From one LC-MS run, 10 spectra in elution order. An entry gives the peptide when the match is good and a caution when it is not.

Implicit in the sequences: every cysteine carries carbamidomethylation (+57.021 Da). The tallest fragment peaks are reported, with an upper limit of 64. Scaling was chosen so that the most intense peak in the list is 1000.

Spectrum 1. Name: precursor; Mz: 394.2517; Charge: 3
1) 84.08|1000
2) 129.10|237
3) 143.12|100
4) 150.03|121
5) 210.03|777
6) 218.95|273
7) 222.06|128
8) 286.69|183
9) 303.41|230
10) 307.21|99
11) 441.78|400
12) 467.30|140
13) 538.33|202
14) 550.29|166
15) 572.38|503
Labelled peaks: 84.08 is immonium K-17 | 572.38 is y5 | 441.78 is y9^2 | 129.10 is y1-18 | 538.33 is b6 | 286.69 is y5^2 | 467.30 is b5
Interpretation: KAVPAAAPKVTK - 90%
Calculated monoisotopic mass: 1179.7339 Da
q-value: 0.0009

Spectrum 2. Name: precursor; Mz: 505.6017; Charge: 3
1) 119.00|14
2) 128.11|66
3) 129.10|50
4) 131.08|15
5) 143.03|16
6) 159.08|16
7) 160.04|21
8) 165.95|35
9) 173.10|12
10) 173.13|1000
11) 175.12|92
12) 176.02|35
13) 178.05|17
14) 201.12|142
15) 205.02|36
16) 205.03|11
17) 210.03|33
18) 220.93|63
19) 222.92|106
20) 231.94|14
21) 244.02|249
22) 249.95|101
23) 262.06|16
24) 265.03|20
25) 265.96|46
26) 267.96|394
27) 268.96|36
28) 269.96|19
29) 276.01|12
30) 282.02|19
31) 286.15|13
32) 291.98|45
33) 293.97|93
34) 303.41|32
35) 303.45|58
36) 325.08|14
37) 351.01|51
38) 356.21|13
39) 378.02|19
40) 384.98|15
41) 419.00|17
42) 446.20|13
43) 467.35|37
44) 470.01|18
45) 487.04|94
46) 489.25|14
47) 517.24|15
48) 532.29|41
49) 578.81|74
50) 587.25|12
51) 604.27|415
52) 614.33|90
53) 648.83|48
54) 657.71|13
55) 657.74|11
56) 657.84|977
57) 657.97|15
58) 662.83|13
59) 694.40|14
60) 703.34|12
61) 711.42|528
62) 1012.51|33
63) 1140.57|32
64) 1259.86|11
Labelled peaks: 173.13 is a2 | 657.84 is y12^2 | 711.42 is y6 | 201.12 is b2 | 175.12 is y1 | 614.33 is y11^2 | 578.81 is y10^2 | 648.83 is y12-18^2 | 159.08 is internal-SA | 131.08 is internal-SA-28 | 356.21 is y6^2 | 286.15 is y2-17 | 446.20 is internal-SSRD
Interpretation: TVSASSRDPPTLQR - 90%
Calculated monoisotopic mass: 1513.7849 Da
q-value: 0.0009

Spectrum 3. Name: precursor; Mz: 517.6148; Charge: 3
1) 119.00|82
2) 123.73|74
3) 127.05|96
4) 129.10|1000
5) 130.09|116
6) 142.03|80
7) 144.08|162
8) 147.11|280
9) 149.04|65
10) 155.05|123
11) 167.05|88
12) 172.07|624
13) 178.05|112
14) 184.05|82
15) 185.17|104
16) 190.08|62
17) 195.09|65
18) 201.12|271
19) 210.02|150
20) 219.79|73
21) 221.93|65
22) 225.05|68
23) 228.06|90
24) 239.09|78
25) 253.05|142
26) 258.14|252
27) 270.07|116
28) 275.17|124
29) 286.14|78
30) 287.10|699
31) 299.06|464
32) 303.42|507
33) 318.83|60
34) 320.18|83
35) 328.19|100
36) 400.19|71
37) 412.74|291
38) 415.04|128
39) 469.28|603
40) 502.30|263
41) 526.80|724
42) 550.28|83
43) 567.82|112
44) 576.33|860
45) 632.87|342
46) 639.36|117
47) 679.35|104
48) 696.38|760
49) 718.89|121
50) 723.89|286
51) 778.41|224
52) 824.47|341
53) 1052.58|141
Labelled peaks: 129.10 is y1-18 | 576.33 is y11^2 | 696.38 is y7 | 526.80 is y10^2 | 287.10 is b3 | 172.07 is b2 | 469.28 is y9^2 | 632.87 is y12^2 | 824.47 is y8 | 412.74 is y8^2 | 147.11 is y1 | 502.30 is y5 | 258.14 is y2-17 | 144.08 is a2 | 1052.58 is y10 | 275.17 is y2 | 155.05 is b2-17 | 718.89 is y14^2 | 639.36 is y6 | 270.07 is b3-17 | 130.09 is y1-17 | 567.82 is y11-17^2 | 679.35 is y7-17 | 328.19 is internal-DIV | 286.14 is internal-GDI | 195.09 is internal-GH
Interpretation: NGDIVDIKGHGAVQK - 99%
Calculated monoisotopic mass: 1549.8213 Da
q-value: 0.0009

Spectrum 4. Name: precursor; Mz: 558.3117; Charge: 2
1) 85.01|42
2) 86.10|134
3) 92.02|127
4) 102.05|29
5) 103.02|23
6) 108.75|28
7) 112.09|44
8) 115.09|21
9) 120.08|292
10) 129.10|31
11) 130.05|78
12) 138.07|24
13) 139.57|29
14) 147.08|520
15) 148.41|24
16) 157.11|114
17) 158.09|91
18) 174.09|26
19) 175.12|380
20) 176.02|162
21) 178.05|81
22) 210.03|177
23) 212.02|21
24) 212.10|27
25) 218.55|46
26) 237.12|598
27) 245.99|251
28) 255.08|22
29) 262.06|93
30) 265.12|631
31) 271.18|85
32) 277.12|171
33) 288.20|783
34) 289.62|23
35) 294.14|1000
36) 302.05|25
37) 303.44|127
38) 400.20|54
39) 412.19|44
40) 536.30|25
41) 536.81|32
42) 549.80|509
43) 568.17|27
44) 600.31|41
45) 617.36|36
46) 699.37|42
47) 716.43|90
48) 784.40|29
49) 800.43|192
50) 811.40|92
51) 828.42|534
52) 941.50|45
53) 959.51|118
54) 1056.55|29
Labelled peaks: 288.20 is y2 | 828.42 is b7 | 549.80 is p-17^2 | 175.12 is y1 | 86.10 is immonium L/I | 959.51 is y8 | 157.11 is y1-18 | 811.40 is b7-17 | 158.09 is y1-17 | 716.43 is y6 | 271.18 is y2-17 | 400.20 is b3 | 941.50 is b8 | 112.09 is immonium R-17 | 699.37 is b6 | 600.31 is b5 | 617.36 is y5 | 102.05 is immonium E
Interpretation: RNEVTVELR - 99%
Calculated monoisotopic mass: 1114.6095 Da
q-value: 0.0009

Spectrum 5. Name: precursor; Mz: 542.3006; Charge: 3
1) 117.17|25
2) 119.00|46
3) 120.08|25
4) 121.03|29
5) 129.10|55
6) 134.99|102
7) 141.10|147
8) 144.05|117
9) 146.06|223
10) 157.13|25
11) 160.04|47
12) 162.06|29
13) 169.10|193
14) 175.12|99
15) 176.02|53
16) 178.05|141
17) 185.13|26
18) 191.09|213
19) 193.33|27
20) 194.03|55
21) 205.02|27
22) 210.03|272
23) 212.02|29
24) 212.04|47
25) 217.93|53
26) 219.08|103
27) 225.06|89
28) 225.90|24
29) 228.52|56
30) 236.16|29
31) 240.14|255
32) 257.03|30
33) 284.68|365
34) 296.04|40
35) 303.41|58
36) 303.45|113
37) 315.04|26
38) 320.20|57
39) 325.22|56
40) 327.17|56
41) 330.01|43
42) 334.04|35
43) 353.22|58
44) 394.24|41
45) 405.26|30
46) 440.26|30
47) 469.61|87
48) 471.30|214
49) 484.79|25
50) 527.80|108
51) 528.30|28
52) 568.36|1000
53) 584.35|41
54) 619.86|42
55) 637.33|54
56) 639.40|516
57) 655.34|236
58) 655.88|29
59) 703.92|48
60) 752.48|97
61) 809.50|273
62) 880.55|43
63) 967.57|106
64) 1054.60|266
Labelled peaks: 568.36 is y5 | 639.40 is y6 | 284.68 is y5^2 | 809.50 is y8 | 1054.60 is y11 | 240.14 is internal-PAA | 471.30 is y4 | 191.09 is a2 | 169.10 is internal-PA | 141.10 is internal-PA-28 | 527.80 is y11^2 | 967.57 is y10 | 219.08 is b2 | 175.12 is y1 | 752.48 is y7 | 469.61 is y15^3 | 353.22 is internal-PAAI | 320.20 is y6^2 | 327.17 is internal-SPAA | 703.92 is y15^2 | 880.55 is y9 | 619.86 is y13^2 | 394.24 is internal-PPAK | 584.35 is y12^2 | 405.26 is y8^2 | 236.16 is y4^2 | 185.13 is internal-AI | 157.13 is internal-AI-28
Interpretation: MSPAAISSAGIAPPAKR - 99%
Calculated monoisotopic mass: 1623.8767 Da
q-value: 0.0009

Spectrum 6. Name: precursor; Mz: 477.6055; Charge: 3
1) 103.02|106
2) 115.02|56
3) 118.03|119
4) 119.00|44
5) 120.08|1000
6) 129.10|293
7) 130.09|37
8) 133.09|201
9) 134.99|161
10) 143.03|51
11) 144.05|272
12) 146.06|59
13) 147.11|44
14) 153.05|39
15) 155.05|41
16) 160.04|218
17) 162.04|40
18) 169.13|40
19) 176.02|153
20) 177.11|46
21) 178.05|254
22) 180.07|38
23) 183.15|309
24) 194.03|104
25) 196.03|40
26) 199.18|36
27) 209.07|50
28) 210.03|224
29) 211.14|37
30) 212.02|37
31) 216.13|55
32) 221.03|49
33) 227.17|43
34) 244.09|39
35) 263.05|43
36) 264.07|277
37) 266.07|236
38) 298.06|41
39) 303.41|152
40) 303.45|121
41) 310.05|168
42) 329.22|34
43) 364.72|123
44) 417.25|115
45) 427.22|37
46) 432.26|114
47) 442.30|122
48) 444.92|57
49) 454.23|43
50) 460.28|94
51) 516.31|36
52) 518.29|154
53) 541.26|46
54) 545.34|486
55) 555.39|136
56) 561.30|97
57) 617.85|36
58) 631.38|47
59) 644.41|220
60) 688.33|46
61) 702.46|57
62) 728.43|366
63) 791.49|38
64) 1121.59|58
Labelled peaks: 120.08 is immonium F | 545.34 is y4 | 129.10 is y1-18 | 644.41 is y5 | 432.26 is y3 | 561.30 is y9^2 | 1121.59 is y9 | 541.26 is internal-PITDN | 688.33 is internal-PITDNF | 147.11 is y1 | 169.13 is a2 | 791.49 is y6 | 130.09 is y1-17 | 427.22 is internal-PITD | 617.85 is y10^2
Interpretation: VPITDNFVIERK - 99%
Calculated monoisotopic mass: 1429.7929 Da
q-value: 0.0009

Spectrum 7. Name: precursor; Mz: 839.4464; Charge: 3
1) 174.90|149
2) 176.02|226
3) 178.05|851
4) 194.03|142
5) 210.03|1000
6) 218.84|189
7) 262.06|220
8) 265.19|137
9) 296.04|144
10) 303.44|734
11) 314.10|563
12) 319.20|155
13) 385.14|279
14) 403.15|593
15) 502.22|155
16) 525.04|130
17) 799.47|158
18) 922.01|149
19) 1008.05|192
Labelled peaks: 403.15 is b4 | 314.10 is b3-18 | 385.14 is b4-18 | 1008.05 is y21^2 | 799.47 is y16^2 | 502.22 is b5 | 319.20 is y3 | 922.01 is y19^2
Interpretation: [Acetyl]-SDSAVATSASPVIAQAASGEKKVATK - 60%

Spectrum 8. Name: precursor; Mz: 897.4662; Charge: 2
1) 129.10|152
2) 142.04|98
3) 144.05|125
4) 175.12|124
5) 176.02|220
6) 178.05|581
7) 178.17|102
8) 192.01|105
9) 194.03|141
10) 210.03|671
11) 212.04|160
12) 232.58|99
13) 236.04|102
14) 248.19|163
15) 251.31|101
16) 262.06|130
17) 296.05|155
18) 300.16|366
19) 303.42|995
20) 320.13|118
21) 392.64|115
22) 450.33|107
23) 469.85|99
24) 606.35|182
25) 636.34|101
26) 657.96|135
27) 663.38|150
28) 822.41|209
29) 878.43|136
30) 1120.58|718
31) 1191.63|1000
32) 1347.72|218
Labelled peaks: 1191.63 is y11 | 1120.58 is y10 | 300.16 is b3 | 1347.72 is y13 | 822.41 is y7 | 606.35 is y5 | 175.12 is y1 | 320.13 is internal-DFG
Interpretation: LADFGVAGQLTDTMAKR - 90%
Calculated monoisotopic mass: 1792.9142 Da
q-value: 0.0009

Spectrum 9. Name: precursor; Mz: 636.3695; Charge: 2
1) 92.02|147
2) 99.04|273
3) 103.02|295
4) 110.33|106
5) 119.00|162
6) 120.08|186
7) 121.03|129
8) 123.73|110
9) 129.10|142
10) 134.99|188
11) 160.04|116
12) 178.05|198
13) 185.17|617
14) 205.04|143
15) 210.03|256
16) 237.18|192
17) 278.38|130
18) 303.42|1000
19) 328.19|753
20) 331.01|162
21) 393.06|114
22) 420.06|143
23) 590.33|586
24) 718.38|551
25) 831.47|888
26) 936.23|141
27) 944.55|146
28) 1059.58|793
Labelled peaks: 831.47 is y7 | 1059.58 is y9 | 328.19 is b3 | 185.17 is a2 | 590.33 is y5 | 718.38 is y6 | 944.55 is y8
Interpretation: IVDLLQSVTQR - 99%
Calculated monoisotopic mass: 1270.7245 Da
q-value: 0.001

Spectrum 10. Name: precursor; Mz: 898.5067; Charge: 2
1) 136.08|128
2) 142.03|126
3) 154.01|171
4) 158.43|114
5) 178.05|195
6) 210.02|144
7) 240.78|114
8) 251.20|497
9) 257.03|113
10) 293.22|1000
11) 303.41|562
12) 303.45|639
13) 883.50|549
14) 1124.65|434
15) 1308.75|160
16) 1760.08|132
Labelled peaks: 883.50 is y7 | 1124.65 is y10 | 1308.75 is y12 | 136.08 is immonium Y
Interpretation: NPYLALAAVPLEQQLR - 60%

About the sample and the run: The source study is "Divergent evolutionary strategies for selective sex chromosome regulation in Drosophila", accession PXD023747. The sample comes from Drosophila virilis. Recorded for this sample: treatment: FLAG-only control pull-down; extract: anti-FLAG affinity purification, on-bead tryptic digest. Digestion was done with trypsin. Fragmentation was carried out by HCD, with Q Exactive HF as the instrument.